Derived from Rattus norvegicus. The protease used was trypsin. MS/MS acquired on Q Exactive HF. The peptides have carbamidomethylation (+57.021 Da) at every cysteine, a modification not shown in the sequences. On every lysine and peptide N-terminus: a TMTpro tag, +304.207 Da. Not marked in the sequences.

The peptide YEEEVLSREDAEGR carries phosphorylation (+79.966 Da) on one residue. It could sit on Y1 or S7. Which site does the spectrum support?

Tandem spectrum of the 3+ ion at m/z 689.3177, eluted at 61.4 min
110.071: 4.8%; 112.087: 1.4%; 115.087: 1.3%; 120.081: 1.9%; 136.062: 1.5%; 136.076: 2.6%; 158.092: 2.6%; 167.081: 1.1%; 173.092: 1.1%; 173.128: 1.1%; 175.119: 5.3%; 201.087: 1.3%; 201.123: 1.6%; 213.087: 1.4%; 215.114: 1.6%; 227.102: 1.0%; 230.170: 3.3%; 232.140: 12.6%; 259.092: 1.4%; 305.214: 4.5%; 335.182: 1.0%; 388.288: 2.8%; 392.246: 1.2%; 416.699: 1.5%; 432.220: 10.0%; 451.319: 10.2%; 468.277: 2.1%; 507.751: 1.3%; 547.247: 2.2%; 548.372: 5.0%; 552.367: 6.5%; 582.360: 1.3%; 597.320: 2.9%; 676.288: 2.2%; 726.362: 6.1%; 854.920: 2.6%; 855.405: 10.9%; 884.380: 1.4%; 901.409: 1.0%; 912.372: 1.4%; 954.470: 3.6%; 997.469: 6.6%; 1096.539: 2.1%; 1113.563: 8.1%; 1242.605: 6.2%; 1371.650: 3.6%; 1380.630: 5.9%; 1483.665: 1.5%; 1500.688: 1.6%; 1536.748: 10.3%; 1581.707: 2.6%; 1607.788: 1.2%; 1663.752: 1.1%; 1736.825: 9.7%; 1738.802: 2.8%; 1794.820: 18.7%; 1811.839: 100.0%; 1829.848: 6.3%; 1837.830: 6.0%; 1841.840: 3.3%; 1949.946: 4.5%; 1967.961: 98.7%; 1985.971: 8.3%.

Assigned site S7: YEEEVLS[+79.9663]REDAEGR. It is S7, and not Y1, that fits b3 at 726.362, b4 at 855.405 and b5 at 954.470.

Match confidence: high, 99%
Identified fragments: imm. R-NH3 112.087, imm. Y 136.076, y1-NH3 158.092, y1 175.119, y2-NH3 215.114, y2 232.140, tag ion 305.214, y7++ 416.699, y4 432.220, b1 468.277, y9-H3PO4++ 507.751, y5 547.247, b2 597.320, y6 676.288, b3 726.362, b4 855.405, y8-H3PO4 901.409, b5 954.470, y10-H3PO4 1113.563, y11-H3PO4 1242.605, y12-H3PO4 1371.650, y13-H3PO4 1500.688, b10-H3PO4 1536.748, b11-H3PO4 1607.788, b12-H3PO4 1736.825